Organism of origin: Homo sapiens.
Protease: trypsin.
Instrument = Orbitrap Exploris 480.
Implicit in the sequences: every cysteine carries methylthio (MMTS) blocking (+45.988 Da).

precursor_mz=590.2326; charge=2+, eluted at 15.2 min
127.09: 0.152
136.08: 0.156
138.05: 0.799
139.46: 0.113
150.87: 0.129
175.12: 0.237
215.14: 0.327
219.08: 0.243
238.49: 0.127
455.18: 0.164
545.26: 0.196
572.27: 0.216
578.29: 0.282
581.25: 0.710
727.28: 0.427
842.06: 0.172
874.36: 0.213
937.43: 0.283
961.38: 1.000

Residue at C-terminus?
R = arginine.

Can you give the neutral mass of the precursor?
A neutral mass of 1178.451 Da follows from (m/z − 1.00728) × 2.

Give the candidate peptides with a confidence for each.
- AM(ox)SFCTSQSR (near certain)

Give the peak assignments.
175.12 → y1
219.08 → b2
578.29 → y5
727.28 → y6
874.36 → y7
961.38 → y8